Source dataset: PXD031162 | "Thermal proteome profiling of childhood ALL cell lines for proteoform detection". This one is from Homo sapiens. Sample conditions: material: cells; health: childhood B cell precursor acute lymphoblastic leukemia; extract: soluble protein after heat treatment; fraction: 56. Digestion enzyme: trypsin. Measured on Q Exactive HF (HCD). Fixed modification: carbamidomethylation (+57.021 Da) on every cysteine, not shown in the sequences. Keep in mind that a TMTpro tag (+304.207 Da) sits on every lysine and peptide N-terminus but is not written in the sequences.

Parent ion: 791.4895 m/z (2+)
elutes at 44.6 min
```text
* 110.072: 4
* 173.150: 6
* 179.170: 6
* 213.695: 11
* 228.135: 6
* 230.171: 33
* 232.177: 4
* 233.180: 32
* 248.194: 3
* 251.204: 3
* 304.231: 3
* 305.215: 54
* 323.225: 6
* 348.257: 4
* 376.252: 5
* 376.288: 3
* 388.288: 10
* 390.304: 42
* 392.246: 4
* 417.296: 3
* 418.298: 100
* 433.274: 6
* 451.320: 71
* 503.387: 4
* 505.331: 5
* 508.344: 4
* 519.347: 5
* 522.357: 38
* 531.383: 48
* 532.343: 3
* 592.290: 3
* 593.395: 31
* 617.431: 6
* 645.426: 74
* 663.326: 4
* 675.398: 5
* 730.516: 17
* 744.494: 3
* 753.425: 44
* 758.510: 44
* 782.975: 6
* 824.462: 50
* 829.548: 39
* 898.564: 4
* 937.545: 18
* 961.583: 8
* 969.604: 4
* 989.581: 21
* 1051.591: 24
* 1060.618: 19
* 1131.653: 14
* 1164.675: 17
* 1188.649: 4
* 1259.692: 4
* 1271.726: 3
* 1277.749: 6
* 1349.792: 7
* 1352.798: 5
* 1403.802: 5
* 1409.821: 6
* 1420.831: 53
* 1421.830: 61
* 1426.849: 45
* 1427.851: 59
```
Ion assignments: {"y(1) +K": 451.320, "y(2) +A": 522.357, "y(3) +A": 593.395, "y(4) +C": 753.425, "y(5) +A": 824.462, "y(6) +I": 937.545, "y(7) +N": 1051.591, "y(8) +L": 1164.675, "b(1) +L": 418.298, "b(2) +L": 531.383, "b(3) +N": 645.426, "b(4) +I": 758.510, "b(5) +A": 829.548, "b(6) +C": 989.581, "b(7) +A": 1060.618, "b(8) +A": 1131.653, "y(2)-NH3": 505.331, "a(1)": 390.304, "a(2)": 503.387, "a(3)": 617.431, "a(4)": 730.516, "a(6)": 961.583, "p-NH3++": 782.975, "internal-LN": 228.135, "cleaved tag": 305.215}
First choice: LLNIACAAK, secure, 99%
PTMs: only the fixed ones | Molecular formula: C58[13C]14H126N14[15N]4O18S | Precursor error: +4.7 ppm | Bonds covered: 8 of 8 | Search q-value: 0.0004 | Measured neutral mass: 1580.964 Da | Order not shown by the fragments: none